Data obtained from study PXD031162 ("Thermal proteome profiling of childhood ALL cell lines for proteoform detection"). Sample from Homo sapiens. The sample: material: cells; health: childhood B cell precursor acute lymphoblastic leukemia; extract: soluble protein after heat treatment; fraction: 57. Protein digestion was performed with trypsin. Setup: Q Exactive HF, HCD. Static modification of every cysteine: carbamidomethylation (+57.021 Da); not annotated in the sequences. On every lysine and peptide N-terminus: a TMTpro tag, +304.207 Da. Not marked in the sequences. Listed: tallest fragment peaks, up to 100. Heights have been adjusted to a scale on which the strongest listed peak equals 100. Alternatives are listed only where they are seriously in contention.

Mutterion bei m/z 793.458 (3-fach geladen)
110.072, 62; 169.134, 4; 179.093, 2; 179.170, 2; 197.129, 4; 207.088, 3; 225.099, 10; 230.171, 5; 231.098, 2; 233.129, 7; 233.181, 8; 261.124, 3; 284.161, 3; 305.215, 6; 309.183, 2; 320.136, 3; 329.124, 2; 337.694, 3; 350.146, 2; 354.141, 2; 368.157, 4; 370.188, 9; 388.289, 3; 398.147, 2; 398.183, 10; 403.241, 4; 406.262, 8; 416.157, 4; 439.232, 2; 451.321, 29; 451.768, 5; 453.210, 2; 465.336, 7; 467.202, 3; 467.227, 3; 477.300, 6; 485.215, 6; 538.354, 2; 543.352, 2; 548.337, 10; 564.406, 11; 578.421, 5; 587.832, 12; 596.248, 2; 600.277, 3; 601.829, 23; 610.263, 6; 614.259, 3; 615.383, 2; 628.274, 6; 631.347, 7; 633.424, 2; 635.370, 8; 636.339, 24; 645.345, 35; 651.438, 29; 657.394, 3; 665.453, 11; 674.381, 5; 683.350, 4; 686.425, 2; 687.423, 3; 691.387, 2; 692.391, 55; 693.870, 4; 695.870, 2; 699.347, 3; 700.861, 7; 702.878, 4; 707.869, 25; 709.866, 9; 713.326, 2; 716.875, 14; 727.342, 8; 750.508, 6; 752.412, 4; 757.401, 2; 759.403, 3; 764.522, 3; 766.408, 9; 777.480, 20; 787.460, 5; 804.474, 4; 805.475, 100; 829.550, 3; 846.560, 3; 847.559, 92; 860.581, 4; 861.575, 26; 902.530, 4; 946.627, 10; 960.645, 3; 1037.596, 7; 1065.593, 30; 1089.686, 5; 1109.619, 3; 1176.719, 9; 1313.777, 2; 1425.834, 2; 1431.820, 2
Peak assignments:
y1 +K	451.321
y2 +L	564.406
y3 +S	651.438
y4 +V	750.508
y5 +P	847.559
y6 +V	946.627
y7 +E[Methyl]	1089.686
y8 +S	1176.719
y9 +H	1313.777
y9²⁺	657.394
b1 +T	406.262
b2 +A	477.300
b3 +A	548.337
b4 +S	635.370
b5 +G	692.391
b6 +I	805.475
b7 +P	902.530
b8 +Y	1065.593
b9²⁺ +H	601.829
b10²⁺ +S	645.345
b11²⁺ +E[Methyl]	716.875
b12²⁺ +V	766.408
y3-H2O	633.424
y5-H2O	829.550
b5-H2O	674.381
b10-H2O²⁺	636.339
b11-H2O²⁺	707.869
b12-H2O²⁺	757.401
a6	777.480
a8	1037.596
int. VP-CO	169.134
int. VP	197.129
int. HS-H2O	207.088
int. HS	225.099
int. SE[Methyl]	231.098
int. PY-CO	233.129
int. PY	261.124
int. PVS	284.161
int. HSE[Methyl]-H2O	350.146
int. HSE[Methyl]	368.157
int. PYH	398.183
int. HSE[Methyl]V	467.227
int. PYHS	485.215
int. PYHSE[Methyl]	628.274
int. PYHSE[Methyl]V	727.342
Imm-H	110.072
tag ion	305.215
Best candidate: TAASGIPYHSE[Methyl]VPVSLK - 90%
Chemical formula: C96[13C]14H178N22[15N]4O31; Intensity explained: 76%; Stretches of unproven order: none